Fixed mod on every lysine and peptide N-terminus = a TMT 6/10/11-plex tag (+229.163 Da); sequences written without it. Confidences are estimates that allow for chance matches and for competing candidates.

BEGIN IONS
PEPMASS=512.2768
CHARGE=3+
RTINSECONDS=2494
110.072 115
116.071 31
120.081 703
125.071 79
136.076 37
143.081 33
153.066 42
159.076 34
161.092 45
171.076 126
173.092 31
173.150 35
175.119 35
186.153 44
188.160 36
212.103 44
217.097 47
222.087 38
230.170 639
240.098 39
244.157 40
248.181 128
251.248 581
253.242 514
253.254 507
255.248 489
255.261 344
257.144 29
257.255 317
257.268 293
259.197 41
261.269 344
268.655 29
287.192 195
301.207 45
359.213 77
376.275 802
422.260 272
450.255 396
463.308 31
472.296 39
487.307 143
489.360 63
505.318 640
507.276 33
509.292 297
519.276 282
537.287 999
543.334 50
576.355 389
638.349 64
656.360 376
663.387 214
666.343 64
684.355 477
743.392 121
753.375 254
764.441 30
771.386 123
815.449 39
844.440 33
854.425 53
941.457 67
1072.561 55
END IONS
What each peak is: 376.28 [y1]; 505.32 [y2]; 576.36 [y3]; 663.39 [y4]; 764.44 [y5]; 287.19 [b1]; 450.26 [b2]; 537.29 [b3]; 684.36 [b4]; 771.39 [b5]; 487.31 [y2-H2O]; 244.16 [y2-H2O^2]; 519.28 [b3-H2O]; 666.34 [b4-H2O]; 753.38 [b5-H2O]; 854.43 [b6-H2O]; 941.46 [b7-H2O]; 259.20 [a1]; 422.26 [a2]; 509.29 [a3]; 656.36 [a4]; 743.39 [a5]; 159.08 [internal SA]; 120.08 [F immonium]; 136.08 [Y immonium]; 230.17 [tag ion]
Plausible peptides:
- GYSFSTSAEK | 99%
Modifications: only the fixed ones
Calculated monoisotopic mass: 1533.8081 Da
Explained intensity: 61%
Order taken from the database: none

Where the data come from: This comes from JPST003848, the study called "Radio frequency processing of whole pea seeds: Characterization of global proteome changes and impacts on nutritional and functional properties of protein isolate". Sample from Lathyrus oleraceus subsp. oleraceus. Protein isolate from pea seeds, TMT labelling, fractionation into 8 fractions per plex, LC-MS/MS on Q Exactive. Conditions of this sample: material: seed protein isolate. enzyme=trypsin. Data were collected on Q Exactive.